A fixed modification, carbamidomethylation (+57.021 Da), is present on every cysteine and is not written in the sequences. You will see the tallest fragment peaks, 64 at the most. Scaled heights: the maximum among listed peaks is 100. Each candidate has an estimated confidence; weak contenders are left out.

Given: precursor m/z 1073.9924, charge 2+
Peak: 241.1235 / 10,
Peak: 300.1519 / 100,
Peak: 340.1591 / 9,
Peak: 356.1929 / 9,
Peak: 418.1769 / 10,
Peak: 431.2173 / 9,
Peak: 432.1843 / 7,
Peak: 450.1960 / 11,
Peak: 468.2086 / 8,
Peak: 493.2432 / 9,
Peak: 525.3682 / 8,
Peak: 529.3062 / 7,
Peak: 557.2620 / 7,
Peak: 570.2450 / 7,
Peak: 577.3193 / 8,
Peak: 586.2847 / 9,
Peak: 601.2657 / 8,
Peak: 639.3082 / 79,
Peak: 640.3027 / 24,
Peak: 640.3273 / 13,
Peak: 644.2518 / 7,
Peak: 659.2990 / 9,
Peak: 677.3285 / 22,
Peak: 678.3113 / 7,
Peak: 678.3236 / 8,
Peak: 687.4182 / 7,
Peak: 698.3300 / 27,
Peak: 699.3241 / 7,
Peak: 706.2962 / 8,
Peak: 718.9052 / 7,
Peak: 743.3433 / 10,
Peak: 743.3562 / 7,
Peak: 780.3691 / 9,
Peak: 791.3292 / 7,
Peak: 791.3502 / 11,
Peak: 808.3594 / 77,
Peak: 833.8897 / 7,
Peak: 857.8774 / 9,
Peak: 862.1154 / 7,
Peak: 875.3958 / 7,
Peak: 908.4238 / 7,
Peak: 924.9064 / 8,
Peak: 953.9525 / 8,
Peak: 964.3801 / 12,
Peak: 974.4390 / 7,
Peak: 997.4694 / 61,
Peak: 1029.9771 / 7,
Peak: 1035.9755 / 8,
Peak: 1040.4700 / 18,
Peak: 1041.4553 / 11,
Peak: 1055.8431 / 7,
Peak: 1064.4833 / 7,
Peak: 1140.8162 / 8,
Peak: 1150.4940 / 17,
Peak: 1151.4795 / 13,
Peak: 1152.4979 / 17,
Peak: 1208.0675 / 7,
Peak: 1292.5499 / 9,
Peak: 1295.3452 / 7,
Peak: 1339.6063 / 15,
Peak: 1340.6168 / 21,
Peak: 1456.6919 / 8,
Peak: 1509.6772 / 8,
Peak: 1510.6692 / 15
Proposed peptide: LYQSAGGMPGGMPGGFPGGGAPPS (possible)
Precursor neutral mass: 2145.970 Da
Assignments:
y(3): 300.1519
y(8): 639.3082
y(12): 997.4694
y(16): 1339.6063
b(7): 677.3285
b(8): 808.3594
b(12): 1150.4940
y(18)-H2O: 1509.6772
b(8)-NH3: 791.3292
a(8): 780.3691
internal-PGGGA: 340.1591
internal-YQSA: 450.1960
y(16) isotope: 1340.6168

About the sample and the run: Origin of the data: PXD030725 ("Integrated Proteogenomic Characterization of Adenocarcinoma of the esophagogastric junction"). Sample origin: Homo sapiens. Sample conditions: material: esophagogastric junction tissue. The proteins had been digested by trypsin. Acquisition instrument: autoflex.